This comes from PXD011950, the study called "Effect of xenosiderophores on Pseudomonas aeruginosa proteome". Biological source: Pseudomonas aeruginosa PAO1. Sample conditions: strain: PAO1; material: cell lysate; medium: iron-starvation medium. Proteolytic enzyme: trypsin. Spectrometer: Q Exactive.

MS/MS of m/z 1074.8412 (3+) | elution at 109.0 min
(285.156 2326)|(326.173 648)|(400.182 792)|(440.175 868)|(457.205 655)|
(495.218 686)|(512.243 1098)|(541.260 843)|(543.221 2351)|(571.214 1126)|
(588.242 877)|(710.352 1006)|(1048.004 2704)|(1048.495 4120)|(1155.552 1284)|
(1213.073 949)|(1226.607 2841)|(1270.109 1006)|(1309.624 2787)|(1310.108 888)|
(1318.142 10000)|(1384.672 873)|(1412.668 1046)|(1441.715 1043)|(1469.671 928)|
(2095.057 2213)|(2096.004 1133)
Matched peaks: y6 at 710.352, y11 at 1226.607, y13 at 1384.672, y14 at 1441.715, y20++ at 1048.004, y22++ at 1155.552, y23++ at 1213.073, y25++ at 1318.142, y28++ at 1469.671, b3 at 285.156, b4 at 400.182, b5 at 457.205, b6 at 588.242, y25-NH3++ at 1309.624, b5-NH3 at 440.175, b6-NH3 at 571.214, int(PLD) at 326.173, int(PLDSQ) at 541.260
Candidate: NGLDGMPLDSQPEANELGGTPSGFKGEVYSR, probability 0.90
Calculated mass: 3221.4935 Da | Cleavages seen: 11 of 30 | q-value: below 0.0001 | Protein: Outer membrane assembly lipoprotein YfiO (PA5441, Q9HTC5) | Protein positions: 632-662 | Organism: Pseudomonas aeruginosa | Neutral mass: 3221.502 Da